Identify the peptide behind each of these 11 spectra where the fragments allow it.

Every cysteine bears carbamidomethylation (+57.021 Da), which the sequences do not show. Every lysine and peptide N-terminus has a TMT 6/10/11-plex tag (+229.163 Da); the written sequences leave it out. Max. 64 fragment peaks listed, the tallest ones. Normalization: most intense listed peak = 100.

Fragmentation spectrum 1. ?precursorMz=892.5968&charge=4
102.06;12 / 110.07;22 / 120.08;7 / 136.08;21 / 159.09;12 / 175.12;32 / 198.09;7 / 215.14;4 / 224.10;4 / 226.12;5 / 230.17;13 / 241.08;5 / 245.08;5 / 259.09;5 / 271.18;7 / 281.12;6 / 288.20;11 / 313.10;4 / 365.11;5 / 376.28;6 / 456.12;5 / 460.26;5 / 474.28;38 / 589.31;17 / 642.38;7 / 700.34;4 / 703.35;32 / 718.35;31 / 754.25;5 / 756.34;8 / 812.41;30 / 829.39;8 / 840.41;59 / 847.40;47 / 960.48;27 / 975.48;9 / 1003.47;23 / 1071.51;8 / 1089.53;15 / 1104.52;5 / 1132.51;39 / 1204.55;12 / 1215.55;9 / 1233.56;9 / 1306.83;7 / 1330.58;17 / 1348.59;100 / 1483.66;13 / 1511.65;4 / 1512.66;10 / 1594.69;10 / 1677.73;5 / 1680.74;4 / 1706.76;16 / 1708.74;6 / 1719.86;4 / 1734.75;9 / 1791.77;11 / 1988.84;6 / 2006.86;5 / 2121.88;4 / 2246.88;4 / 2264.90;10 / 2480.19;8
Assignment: TEQDHYETDYT[Phospho]TGGES[Phospho]CDELEEDWIR (prob. 45%); else TEQDHYETDYTT[Phospho]GGES[Phospho]CDELEEDWIR (prob. 30%); else TEQDHYETDYT[Phospho]T[Phospho]GGESCDELEEDWIR (prob. 25%)
Labelled peaks (top candidate):
- 102.06: immonium E
- 110.07: immonium H
- 136.08: immonium Y
- 159.09: immonium W
- 175.12: y1
- 230.17: cleaved tag
- 241.08: int. EE-H2O
- 245.08: int. DE
- 259.09: int. EE
- 271.18: y2-NH3
- 288.20: y2
- 460.26: b2
- 474.28: y3
- 589.31: y4
- 700.34: y5-H2O
- 703.35: b4
- 718.35: y5
- 756.34: b10^2+
- 812.41: a5
- 829.39: y6-H2O
- 840.41: b5
- 847.40: y6
- 960.48: y7
- 975.48: a6
- 1003.47: b6
- 1071.51: y8-H2O
- 1089.53: y8
- 1104.52: a7
- 1132.51: b7
- 1204.55: y9
- 1215.55: b8-H2O
- 1233.56: b8
- 1330.58: b9-H2O
- 1348.59: b9
- 1483.66: a10
- 1511.65: b10
- 1594.69: b11-H3PO4

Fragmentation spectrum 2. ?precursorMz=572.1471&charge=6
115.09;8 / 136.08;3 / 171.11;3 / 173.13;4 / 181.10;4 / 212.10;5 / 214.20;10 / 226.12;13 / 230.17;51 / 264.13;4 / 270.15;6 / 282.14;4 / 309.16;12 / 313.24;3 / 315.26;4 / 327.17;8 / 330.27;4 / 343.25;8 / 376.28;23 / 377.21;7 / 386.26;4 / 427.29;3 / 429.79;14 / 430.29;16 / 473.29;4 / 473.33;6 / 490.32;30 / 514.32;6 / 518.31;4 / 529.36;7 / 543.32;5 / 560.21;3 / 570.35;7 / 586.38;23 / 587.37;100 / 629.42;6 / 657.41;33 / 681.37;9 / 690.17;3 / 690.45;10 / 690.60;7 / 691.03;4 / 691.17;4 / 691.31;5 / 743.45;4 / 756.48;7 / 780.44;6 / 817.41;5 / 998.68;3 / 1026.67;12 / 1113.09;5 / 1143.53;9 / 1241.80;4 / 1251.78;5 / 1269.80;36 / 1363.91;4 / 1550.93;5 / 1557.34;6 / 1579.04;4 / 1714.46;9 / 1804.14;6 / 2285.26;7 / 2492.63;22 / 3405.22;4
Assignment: LSVGAVSSKPTT[Phospho]PTIAT[Phospho]PQTVSVPNK (prob. 15%); else LSVGAVSSKPTTPTIAT[Phospho]PQTVS[Phospho]VPNK (prob. 10%); else LSVGAVSSKPTT[Phospho]PTIATPQTVS[Phospho]VPNK (prob. 10%); else LSVGAVSSKPTTPTIAT[Phospho]PQT[Phospho]VSVPNK (prob. 5%)
Labelled peaks (top candidate):
- 171.11: int. AV
- 212.10: int. PN
- 226.12: int. PQ
- 230.17: cleaved tag
- 309.16: int. PQT-H2O
- 315.26: a1
- 327.17: int. PQT
- 343.25: b1
- 376.28: y1
- 430.29: b2
- 473.29: y2-NH3
- 490.32: y2
- 529.36: b3
- 570.35: y3-NH3
- 586.38: b4
- 587.37: y3
- 629.42: a5
- 657.41: b5
- 691.31: int. PTT[Phospho]PTI
- 756.48: b6
- 1269.80: b9-H2O

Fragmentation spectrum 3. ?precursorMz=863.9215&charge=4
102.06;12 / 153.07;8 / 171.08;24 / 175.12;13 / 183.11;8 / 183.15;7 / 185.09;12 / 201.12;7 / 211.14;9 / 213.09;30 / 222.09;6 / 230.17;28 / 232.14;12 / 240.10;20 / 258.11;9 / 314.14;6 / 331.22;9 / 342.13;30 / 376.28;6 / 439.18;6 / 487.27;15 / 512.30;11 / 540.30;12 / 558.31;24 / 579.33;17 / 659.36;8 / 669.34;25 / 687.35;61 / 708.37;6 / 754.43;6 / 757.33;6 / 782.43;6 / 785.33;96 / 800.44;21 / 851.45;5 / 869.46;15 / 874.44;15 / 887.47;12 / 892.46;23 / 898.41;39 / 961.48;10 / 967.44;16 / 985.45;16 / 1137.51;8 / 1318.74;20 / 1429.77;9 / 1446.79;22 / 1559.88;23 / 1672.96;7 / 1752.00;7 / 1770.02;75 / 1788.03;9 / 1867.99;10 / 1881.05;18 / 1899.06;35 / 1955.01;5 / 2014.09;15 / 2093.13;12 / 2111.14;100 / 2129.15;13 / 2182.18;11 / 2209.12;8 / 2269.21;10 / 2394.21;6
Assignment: TSS[Phospho]AELSTSAPDEPLLQKS[Phospho]PSESFIGR (prob. 50%); else TS[Phospho]SAELSTSAPDEPLLQKS[Phospho]PSESFIGR (prob. 45%)
Labelled peaks (top candidate):
- 102.06: immonium E
- 175.12: y1
- 183.11: int. LS-H2O
- 183.15: int. PL-CO
- 185.09: int. PS
- 201.12: int. LS
- 211.14: int. PL
- 213.09: int. PD
- 230.17: cleaved tag
- 232.14: y2
- 314.14: int. PSE
- 331.22: b1
- 342.13: int. PDE
- 439.18: int. PDEP
- 487.27: b3-H3PO4
- 558.31: b4-H3PO4
- 579.33: y5
- 687.35: b5-H3PO4
- 708.37: y6
- 757.33: a5
- 785.33: b5
- 800.44: b6-H3PO4
- 874.44: y8-H2O
- 887.47: b7-H3PO4
- 892.46: y8
- 898.41: b6
- 961.48: y9-H3PO4
- 967.44: b7-H2O
- 985.45: b7
- 1318.74: y10-H3PO4
- 1446.79: y11-H3PO4
- 1559.88: y12-H3PO4
- 1672.96: y13-H3PO4
- 1770.02: y14-H3PO4
- 1867.99: y14
- 1899.06: y15-H3PO4
- 2014.09: y16-H3PO4
- 2111.14: y17-H3PO4
- 2182.18: y18-H3PO4
- 2209.12: y17
- 2269.21: y19-H3PO4
- 2394.21: b18

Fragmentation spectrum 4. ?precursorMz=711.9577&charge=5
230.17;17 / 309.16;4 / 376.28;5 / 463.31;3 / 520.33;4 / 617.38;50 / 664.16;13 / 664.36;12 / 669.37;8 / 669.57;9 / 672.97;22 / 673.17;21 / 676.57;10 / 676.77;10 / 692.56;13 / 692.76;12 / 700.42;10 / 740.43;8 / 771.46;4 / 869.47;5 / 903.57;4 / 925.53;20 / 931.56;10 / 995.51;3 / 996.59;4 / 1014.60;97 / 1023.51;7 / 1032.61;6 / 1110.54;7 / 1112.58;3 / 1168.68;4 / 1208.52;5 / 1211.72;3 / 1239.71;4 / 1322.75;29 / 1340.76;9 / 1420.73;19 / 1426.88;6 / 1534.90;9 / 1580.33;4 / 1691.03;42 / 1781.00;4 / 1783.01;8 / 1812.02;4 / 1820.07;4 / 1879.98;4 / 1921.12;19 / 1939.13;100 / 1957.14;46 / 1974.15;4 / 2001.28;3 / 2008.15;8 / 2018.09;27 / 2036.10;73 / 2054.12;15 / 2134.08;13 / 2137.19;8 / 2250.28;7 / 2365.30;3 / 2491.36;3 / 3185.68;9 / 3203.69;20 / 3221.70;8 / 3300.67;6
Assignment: S[Phospho]RPTSEGS[Phospho]DIESTEPQKQCSKK (prob. 60%); else SRPTS[Phospho]EGS[Phospho]DIESTEPQKQCSKK (prob. 20%); else SRPT[Phospho]SEGS[Phospho]DIESTEPQKQCSKK (prob. 10%)
Labelled peaks (top candidate):
- 230.17: cleaved tag
- 376.28: y1
- 740.43: b5-H3PO4
- 869.47: b6-H3PO4
- 1208.52: b9-H3PO4
- 1691.03: y8
- 1820.07: y9
- 1921.12: y10
- 2008.15: y11
- 2137.19: y12
- 2250.28: y13
- 2365.30: y14
- 2491.36: y16-H3PO4

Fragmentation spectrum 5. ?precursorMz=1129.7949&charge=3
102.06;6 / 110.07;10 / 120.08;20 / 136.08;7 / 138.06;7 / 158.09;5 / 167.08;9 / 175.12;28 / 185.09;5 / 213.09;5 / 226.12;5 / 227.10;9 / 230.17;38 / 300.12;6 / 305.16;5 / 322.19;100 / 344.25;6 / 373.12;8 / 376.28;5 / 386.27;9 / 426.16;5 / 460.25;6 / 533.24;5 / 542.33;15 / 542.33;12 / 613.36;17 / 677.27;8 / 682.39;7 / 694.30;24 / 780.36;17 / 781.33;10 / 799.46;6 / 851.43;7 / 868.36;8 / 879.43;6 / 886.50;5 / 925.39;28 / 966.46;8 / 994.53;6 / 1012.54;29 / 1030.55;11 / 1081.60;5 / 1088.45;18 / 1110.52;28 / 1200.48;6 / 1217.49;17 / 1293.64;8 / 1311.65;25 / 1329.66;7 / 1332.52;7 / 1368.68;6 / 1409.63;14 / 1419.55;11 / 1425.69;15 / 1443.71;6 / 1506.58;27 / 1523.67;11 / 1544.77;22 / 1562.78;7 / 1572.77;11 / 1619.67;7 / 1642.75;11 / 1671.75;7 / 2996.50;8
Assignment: RSS[Phospho]ASVSGSPS[Phospho]DGGFISSDEYGSSPCDFR (prob. 35%); else RS[Phospho]SASVSGSPS[Phospho]DGGFISSDEYGSSPCDFR (prob. 25%); else RSS[Phospho]ASVSGS[Phospho]PSDGGFISSDEYGSSPCDFR (prob. 20%); else RS[Phospho]SASVSGS[Phospho]PSDGGFISSDEYGSSPCDFR (prob. 15%)
Labelled peaks (top candidate):
- 102.06: immonium E
- 120.08: immonium F
- 136.08: immonium Y
- 158.09: y1-NH3
- 167.08: int. SP-H2O
- 175.12: y1
- 185.09: int. SP
- 230.17: cleaved tag
- 305.16: y2-NH3
- 322.19: y2
- 373.12: int. PCD
- 386.27: b1
- 542.33: b3-H3PO4
- 613.36: b4-H3PO4
- 677.27: y5-NH3
- 694.30: y5
- 780.36: b5-H2O
- 781.33: y6
- 799.46: b6-H3PO4
- 868.36: y7
- 879.43: b6-H2O
- 886.50: b7-H3PO4
- 925.39: y8
- 966.46: b7-H2O
- 1030.55: b9-H3PO4
- 1088.45: y9
- 1110.52: b9-H2O
- 1217.49: y10
- 1332.52: y11
- 1409.63: b12-H3PO4
- 1419.55: y12
- 1506.58: y13
- 1523.67: b14-H3PO4
- 1619.67: y14

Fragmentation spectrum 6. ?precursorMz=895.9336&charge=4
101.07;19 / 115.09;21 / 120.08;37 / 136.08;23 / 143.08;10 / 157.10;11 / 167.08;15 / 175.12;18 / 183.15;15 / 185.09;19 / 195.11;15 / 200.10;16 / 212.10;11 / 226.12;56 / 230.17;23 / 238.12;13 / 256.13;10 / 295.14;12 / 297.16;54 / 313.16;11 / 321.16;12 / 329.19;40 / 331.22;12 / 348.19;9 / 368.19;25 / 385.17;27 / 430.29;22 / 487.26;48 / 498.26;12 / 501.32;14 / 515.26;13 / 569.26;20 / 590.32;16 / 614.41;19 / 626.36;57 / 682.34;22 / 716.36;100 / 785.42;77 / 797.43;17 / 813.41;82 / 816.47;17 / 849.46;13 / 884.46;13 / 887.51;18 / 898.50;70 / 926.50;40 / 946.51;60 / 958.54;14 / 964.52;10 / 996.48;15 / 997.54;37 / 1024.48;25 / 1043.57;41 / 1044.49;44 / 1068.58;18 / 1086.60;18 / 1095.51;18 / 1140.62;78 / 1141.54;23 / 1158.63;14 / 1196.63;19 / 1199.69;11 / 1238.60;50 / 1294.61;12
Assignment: TVCGS[Phospho]PLAAQPSPSAELPQAAPPPPGS[Phospho]PSLPGR (prob. 98%)
Matched intensity: 70%
Labelled peaks:
- 101.07: immonium Q
- 115.09: int. AA-CO
- 143.08: int. AA
- 157.10: int. PS-CO
- 167.08: int. PS-H2O
- 175.12: y1
- 185.09: int. PS
- 195.11: int. PP
- 200.10: int. AQ
- 226.12: int. QP
- 230.17: cleaved tag
- 238.12: int. PSA-H2O
- 256.13: int. PSA
- 297.16: int. AQP
- 329.19: y3
- 331.22: b1
- 368.19: int. AAQP
- 385.17: int. PSAE
- 430.29: b2
- 498.26: int. PSAEL
- 569.26: int. PSPSAE
- 590.32: b3
- 626.36: y6
- 716.36: b5-H3PO4
- 813.41: b6-H3PO4
- 849.46: y9-H3PO4
- 926.50: b7-H3PO4
- 946.51: y10-H3PO4
- 996.48: a7
- 997.54: b8-H3PO4
- 1024.48: b7
- 1043.57: y11-H3PO4
- 1044.49: y10
- 1068.58: b9-H3PO4
- 1095.51: b8
- 1140.62: y12-H3PO4
- 1141.54: y11
- 1196.63: b10-H3PO4
- 1238.60: y12
- 1294.61: b10

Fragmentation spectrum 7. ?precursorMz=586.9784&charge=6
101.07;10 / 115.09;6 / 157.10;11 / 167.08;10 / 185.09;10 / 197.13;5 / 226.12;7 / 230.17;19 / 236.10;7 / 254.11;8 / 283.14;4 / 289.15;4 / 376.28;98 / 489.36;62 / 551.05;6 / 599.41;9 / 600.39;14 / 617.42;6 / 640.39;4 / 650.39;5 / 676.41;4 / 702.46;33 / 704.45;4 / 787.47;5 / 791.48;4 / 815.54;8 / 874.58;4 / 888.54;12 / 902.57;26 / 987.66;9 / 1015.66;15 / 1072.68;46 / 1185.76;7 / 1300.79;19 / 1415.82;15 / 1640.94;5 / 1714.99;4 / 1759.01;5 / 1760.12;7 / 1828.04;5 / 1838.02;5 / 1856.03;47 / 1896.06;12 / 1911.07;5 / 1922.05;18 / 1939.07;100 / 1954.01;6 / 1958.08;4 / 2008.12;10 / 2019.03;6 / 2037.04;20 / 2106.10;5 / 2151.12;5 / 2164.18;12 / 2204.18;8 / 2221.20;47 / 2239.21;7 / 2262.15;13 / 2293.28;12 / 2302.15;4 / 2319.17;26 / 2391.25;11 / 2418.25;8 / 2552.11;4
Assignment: KDLSLGLDDS[Phospho]RTNT[Phospho]PQGVLPSSQLK (prob. 75%); else KDLSLGLDDSRT[Phospho]NT[Phospho]PQGVLPSSQLK (prob. 20%)
Labelled peaks (top candidate):
- 101.07: immonium Q
- 157.10: int. GV
- 167.08: int. PS-H2O
- 185.09: int. PS
- 226.12: int. PQ
- 230.17: cleaved tag
- 283.14: int. PQG
- 376.28: y1
- 489.36: y2
- 599.41: y3-H2O
- 600.39: y3-NH3
- 617.42: y3
- 702.46: b2
- 704.45: y4
- 791.48: y5
- 815.54: b3
- 874.58: a4
- 888.54: y6
- 902.57: b4
- 987.66: a5
- 1015.66: b5
- 1072.68: b6
- 1185.76: b7
- 1300.79: b8
- 1415.82: b9
- 1640.94: b11-H3PO4
- 1856.03: b13-H3PO4
- 1954.01: b13
- 2037.04: b14-H3PO4
- 2262.15: b16-H3PO4
- 2319.17: b17-H3PO4
- 2418.25: b18-H3PO4

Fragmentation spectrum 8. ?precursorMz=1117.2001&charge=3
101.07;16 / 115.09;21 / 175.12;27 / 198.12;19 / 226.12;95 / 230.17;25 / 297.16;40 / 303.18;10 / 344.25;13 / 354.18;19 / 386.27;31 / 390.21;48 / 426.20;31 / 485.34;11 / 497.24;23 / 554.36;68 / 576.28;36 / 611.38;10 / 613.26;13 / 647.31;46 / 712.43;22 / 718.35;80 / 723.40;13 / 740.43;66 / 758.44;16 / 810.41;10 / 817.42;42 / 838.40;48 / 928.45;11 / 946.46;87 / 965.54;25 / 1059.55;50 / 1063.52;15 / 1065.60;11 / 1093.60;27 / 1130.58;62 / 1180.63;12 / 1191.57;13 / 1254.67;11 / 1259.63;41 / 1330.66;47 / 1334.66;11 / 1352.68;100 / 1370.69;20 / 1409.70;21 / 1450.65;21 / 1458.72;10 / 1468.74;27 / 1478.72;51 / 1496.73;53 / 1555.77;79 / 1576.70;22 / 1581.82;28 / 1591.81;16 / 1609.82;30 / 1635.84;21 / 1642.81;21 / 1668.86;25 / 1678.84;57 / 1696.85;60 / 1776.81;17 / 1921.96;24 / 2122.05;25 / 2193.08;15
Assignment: RVS[Phospho]GEPQQSGDGSLSPQAEAIEVAAGESAGR (prob. 99%)
Matched intensity: 82%
Labelled peaks:
- 101.07: immonium Q
- 175.12: y1
- 198.12: int. PQ-CO
- 226.12: int. PQ
- 230.17: cleaved tag
- 297.16: int. PQA
- 303.18: y3
- 354.18: int. PQQ
- 386.27: b1
- 390.21: y4
- 426.20: int. PQAE
- 485.34: b2
- 497.24: int. PQAEA
- 554.36: b3-H3PO4
- 576.28: y6
- 611.38: b4-H3PO4
- 613.26: int. PQQSGD
- 647.31: y7
- 718.35: y8
- 740.43: b5-H3PO4
- 810.41: a5
- 817.42: y9
- 838.40: b5
- 928.45: y10-H2O
- 946.46: y10
- 965.54: b7-H3PO4
- 1059.55: y11
- 1063.52: b7
- 1093.60: b8-H3PO4
- 1130.58: y12
- 1180.63: b9-H3PO4
- 1191.57: b8
- 1259.63: y13
- 1330.66: y14
- 1352.68: b11-H3PO4
- 1409.70: b12-H3PO4
- 1450.65: b11
- 1458.72: y15
- 1496.73: b13-H3PO4
- 1555.77: y16
- 1576.70: b13-H2O
- 1609.82: b14-H3PO4
- 1642.81: y17
- 1696.85: b15-H3PO4
- 1776.81: b15-H2O
- 1921.96: b17-H3PO4
- 2122.05: b19-H3PO4
- 2193.08: b20-H3PO4

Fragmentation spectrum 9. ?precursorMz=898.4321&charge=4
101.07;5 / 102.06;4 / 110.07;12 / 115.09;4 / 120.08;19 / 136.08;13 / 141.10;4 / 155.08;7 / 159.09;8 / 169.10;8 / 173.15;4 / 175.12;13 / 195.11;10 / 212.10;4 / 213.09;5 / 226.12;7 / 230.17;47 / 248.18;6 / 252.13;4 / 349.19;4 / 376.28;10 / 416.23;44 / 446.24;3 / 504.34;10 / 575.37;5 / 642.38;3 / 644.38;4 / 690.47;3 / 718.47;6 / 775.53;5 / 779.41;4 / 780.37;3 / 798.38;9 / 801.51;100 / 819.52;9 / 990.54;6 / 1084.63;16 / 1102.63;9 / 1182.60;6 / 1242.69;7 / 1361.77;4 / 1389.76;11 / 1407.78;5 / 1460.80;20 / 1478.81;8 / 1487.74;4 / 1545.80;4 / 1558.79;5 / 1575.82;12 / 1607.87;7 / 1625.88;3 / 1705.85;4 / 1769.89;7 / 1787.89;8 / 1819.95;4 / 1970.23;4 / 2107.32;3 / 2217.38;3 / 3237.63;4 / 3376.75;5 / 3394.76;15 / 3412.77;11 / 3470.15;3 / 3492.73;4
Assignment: MKT[Phospho]PADTGFAFPDWAYKPESS[Phospho]PGSR (prob. 55%); else MKTPADT[Phospho]GFAFPDWAYKPESS[Phospho]PGSR (prob. 15%); else MKT[Phospho]PADTGFAFPDWAYKPES[Phospho]SPGSR (prob. 15%)
Labelled peaks (top candidate):
- 102.06: immonium E
- 120.08: immonium F
- 136.08: immonium Y
- 141.10: int. PA-CO
- 155.08: int. PG
- 159.09: immonium W
- 169.10: int. PA
- 175.12: y1
- 213.09: int. PD
- 230.17: cleaved tag
- 416.23: y4
- 690.47: a2
- 718.47: b2
- 798.38: y8-H3PO4
- 801.51: b3-H3PO4
- 1084.63: b6-H3PO4
- 1182.60: b6
- 1242.69: b8-H3PO4
- 1389.76: b9-H3PO4
- 1460.80: b10-H3PO4
- 1487.74: b9
- 1575.82: y12-H3PO4
- 1607.87: b11-H3PO4
- 1705.85: b11
- 1787.89: y14-H3PO4
- 1819.95: b13-H3PO4

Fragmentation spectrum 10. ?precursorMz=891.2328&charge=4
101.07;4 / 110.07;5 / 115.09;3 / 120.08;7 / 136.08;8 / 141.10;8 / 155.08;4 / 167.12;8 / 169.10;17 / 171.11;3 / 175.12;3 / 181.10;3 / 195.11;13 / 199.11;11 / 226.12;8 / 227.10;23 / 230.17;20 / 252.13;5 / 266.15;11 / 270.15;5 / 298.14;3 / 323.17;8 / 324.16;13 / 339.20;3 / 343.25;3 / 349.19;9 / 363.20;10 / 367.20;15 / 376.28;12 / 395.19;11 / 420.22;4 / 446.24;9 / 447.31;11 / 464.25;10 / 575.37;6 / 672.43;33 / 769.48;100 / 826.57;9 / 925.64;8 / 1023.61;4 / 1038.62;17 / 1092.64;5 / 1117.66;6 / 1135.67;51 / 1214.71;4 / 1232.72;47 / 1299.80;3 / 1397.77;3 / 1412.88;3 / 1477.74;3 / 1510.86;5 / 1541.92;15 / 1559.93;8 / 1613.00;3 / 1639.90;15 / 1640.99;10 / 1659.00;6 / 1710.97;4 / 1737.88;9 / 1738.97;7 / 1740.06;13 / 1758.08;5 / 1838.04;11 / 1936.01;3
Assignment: RKT[Phospho]VS[Phospho]FSAIEVVPAPEPPPATPPQAK (prob. 80%); else RKT[Phospho]VSFS[Phospho]AIEVVPAPEPPPATPPQAK (prob. 15%)
Labelled peaks (top candidate):
- 101.07: immonium Q
- 120.08: immonium F
- 141.10: int. PA-CO
- 167.12: int. PP-CO
- 169.10: int. PA
- 171.11: int. TP-CO
- 181.10: int. TP-H2O
- 195.11: int. PP
- 199.11: int. TP
- 226.12: int. PQ
- 227.10: int. PE
- 230.17: cleaved tag
- 252.13: int. PAT-H2O
- 266.15: int. PAP
- 270.15: int. PAT
- 298.14: int. APE
- 323.17: int. PPQ
- 324.16: int. PEP
- 363.20: int. PPPA
- 367.20: int. PPAT
- 376.28: y1
- 395.19: int. PAPE
- 447.31: y2
- 464.25: int. PPPAT
- 575.37: y3
- 672.43: y4
- 769.48: y5
- 826.57: b3-H3PO4
- 925.64: b4-H3PO4
- 1023.61: b4
- 1038.62: y8
- 1092.64: b5-H3PO4
- 1117.66: y9-H2O
- 1135.67: y9
- 1214.71: y10-H2O
- 1232.72: y10
- 1397.77: b8-H3PO4
- 1477.74: b8-H2O
- 1510.86: b9-H3PO4
- 1639.90: b10-H3PO4
- 1737.88: b10
- 1738.97: b11-H3PO4
- 1838.04: b12-H3PO4
- 1936.01: b12

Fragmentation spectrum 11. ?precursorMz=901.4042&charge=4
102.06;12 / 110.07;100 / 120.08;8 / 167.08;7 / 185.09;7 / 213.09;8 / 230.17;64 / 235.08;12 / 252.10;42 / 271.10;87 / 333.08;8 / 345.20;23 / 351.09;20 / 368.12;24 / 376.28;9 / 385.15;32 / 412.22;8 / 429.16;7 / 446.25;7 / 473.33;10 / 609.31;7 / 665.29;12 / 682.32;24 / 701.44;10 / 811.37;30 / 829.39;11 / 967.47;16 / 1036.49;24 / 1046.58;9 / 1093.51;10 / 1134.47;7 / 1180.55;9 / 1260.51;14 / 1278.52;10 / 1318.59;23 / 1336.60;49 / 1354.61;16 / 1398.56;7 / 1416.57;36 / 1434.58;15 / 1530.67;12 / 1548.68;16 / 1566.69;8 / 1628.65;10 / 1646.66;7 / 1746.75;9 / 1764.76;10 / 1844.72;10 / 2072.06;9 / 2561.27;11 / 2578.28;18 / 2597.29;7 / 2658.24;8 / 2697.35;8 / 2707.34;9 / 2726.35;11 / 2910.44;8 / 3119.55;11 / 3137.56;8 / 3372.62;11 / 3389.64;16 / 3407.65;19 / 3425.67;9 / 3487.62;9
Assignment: DTYSDRS[Phospho]GSSSPDS[Phospho]EITELKFPSINHD (prob. 40%); else DTYSDRS[Phospho]GSSSPDSEIT[Phospho]ELKFPSINHD (prob. 25%); else DTYSDRS[Phospho]GSSS[Phospho]PDSEITELKFPSINHD (prob. 25%); else DTYSDRS[Phospho]GSS[Phospho]SPDSEITELKFPSINHD (prob. 5%)
Labelled peaks (top candidate):
- 102.06: immonium E
- 110.07: immonium H
- 120.08: immonium F
- 167.08: int. SP-H2O
- 185.09: int. SP
- 213.09: int. PD
- 230.17: cleaved tag
- 271.10: y2
- 345.20: b1
- 368.12: y3-NH3
- 385.15: y3
- 412.22: int. PSIN
- 446.25: b2
- 609.31: b3
- 665.29: y6-NH3
- 682.32: y6
- 701.44: int. TELK
- 811.37: b5
- 829.39: y7
- 967.47: b6
- 1036.49: b7-H3PO4
- 1093.51: b8-H3PO4
- 1134.47: b7
- 1180.55: b9-H3PO4
- 1260.51: b9-H2O
- 1278.52: b9
- 1354.61: b11-H3PO4
- 1434.58: b11-H2O
- 1566.69: b13-H3PO4
- 1646.66: b13-H2O

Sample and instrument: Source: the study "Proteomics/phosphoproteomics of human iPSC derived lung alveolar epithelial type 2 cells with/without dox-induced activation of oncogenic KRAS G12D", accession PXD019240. Organism(s): Homo sapiens. Cleavage enzyme: trypsin. Measurements were performed with Q Exactive HF-X as the instrument. Processing: isotope clusters collapsed and converted to charge 1; other peaks left as measured.